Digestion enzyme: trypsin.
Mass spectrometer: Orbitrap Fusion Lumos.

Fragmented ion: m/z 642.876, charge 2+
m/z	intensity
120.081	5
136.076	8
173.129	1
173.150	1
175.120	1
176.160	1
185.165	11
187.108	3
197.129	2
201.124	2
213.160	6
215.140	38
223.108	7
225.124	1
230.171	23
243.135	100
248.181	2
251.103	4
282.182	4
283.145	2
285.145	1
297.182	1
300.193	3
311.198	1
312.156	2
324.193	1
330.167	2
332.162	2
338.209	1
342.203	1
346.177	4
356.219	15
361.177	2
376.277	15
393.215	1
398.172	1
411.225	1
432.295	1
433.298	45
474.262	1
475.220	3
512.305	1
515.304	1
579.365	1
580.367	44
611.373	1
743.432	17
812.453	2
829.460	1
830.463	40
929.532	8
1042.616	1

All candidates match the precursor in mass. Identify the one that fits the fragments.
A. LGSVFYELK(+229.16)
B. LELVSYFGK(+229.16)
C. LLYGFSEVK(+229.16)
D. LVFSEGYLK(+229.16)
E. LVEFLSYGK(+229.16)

B, namely LELVSYFGK(+229.16). Matched b and y fragment ions: 1 for A, 9 for B, 1 for C, 2 for D and 4 for E.

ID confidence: 99%
Peak assignments: 120.08 imm(F), 136.08 imm(Y), 185.17 int(LV-CO), 187.11 int(VS), 213.16 int(LV), 215.14 a2, 223.11 int(SY-CO), 225.12 b2-H2O, 230.17 cleaved tag, 243.14 b2, 251.10 int(SY), 282.18 int(LVS-H2O), 300.19 int(LVS), 324.19 int(ELV-H2O), 338.21 b3-H2O, 342.20 int(ELV), 356.22 b3, 376.28 y1, 398.17 int(SYF), 433.30 y2, 580.37 y3, 743.43 y4, 812.45 y5-H2O, 830.46 y5, 929.53 y6, 1042.62 y7